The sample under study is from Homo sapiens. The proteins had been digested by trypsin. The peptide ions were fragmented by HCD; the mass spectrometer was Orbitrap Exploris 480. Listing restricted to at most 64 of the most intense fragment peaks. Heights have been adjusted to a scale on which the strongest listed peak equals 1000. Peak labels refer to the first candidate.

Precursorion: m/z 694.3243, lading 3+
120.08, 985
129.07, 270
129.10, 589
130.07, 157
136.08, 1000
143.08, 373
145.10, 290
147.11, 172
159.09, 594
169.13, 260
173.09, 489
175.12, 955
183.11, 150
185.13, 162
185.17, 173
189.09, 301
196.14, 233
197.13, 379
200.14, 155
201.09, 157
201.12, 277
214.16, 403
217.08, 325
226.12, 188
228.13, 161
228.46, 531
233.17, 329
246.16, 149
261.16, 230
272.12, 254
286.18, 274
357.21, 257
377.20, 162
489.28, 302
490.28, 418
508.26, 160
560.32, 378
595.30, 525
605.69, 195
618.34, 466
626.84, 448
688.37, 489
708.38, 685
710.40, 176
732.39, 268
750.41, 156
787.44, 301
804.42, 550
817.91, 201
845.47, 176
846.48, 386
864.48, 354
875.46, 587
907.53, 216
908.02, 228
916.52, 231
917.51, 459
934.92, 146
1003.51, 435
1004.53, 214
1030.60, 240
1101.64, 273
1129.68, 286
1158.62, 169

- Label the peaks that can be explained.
  175.12 y1, 246.16 y2, 377.20 y3, 490.28 y4, 618.34 y5, 804.42 y6, 875.46 y7, 1003.51 y8, 143.08 b2, 272.12 b3, 136.08 Y immonium, 159.09 W immonium

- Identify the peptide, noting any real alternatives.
  AAEMDPVNSYQAWQLMAR
Confidence: very high

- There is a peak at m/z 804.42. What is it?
  For m/z 804.42, the assignment is y6: the last 6 residues (WQLMAR), charge 1+.

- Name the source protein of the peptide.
  Zinc finger protein 536 (ZNF536, O15090), residues 512 to 529.

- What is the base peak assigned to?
  Peak m/z 136.08 -> Y immonium: the immonium ion of tyrosine.